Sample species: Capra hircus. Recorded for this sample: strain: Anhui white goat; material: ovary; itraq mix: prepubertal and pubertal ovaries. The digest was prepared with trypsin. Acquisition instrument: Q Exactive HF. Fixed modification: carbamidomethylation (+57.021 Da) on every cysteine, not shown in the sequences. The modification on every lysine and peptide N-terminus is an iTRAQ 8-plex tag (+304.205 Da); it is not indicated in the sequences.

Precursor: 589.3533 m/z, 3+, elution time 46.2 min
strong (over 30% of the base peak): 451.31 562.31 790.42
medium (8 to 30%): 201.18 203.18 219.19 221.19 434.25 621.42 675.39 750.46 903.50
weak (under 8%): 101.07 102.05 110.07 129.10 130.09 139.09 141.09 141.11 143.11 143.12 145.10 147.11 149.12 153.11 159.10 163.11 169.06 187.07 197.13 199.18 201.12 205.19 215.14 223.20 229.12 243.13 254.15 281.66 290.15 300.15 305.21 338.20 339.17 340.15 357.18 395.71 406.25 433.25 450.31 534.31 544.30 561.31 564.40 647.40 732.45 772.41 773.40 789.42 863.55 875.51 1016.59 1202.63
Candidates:
1) EQIDIIEGIK [0.99]
Chemical formula: C65[13C]14H136N18[15N]2O24
Error: -3.7 ppm
Matched intensity: 72%
Measured neutral mass: 1765.038 Da
Explained peaks:
| m/z | ion |
|---|---|
| 451.31 | y1 |
| 564.40 | y2 |
| 621.42 | y3 |
| 750.46 | y4 |
| 863.55 | y5 |
| 434.25 | b1 |
| 562.31 | b2 |
| 675.39 | b3 |
| 790.42 | b4 |
| 903.50 | b5 |
| 1016.59 | b6 |
| 732.45 | y4-H2O |
| 544.30 | b2-H2O |
| 772.41 | b4-H2O |
| 773.40 | b4-NH3 |
| 406.25 | a1 |
| 534.31 | a2 |
| 647.40 | a3 |
| 875.51 | a5 |
| 169.06 | internal EG-H2O |
| 187.07 | internal EG |
| 201.12 | internal ID-CO |
| 229.12 | internal ID |
| 243.13 | internal IE |
| 300.15 | internal IEG |
| 357.18 | internal QID |
| 101.07 | Q immonium |
| 102.05 | E immonium |
| 305.21 | tag ion |